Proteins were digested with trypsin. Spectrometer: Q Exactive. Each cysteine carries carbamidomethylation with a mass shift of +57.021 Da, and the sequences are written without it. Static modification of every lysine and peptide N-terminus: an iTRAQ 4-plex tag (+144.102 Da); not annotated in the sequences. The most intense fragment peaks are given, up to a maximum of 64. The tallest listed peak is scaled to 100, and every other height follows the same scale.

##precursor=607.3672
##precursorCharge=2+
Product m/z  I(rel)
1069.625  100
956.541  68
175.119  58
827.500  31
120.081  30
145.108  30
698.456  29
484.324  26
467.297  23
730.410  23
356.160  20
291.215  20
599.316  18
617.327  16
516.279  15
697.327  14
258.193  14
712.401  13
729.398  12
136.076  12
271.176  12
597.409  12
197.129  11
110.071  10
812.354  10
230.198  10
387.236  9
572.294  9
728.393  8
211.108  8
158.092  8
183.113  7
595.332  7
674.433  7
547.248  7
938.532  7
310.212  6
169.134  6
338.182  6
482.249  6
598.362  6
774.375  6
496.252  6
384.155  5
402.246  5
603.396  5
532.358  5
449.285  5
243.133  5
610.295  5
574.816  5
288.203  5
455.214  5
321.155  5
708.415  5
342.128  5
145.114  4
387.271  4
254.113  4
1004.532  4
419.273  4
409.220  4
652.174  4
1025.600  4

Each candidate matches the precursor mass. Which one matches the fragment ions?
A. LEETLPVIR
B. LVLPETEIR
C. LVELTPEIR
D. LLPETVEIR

A

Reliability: 0.99
Labelled peaks: y1 at 175.119 | y2 at 288.203 | y3 at 387.271 | y4 at 484.324 | y5 at 597.409 | y6 at 698.456 | y7 at 827.500 | y8 at 956.541 | b1 at 258.193 | b2 at 387.236 | b3 at 516.279 | b4 at 617.327 | b5 at 730.410 | y1-NH3 at 158.092 | y2-NH3 at 271.176 | y4-NH3 at 467.297 | y8-H2O at 938.532 | b4-H2O at 599.316 | b5-H2O at 712.401 | a1 at 230.198 | precursor-H2O++ at 598.362 | internal PV-CO at 169.134 | internal PV at 197.129 | internal LPV at 310.212 | intact tag at 145.108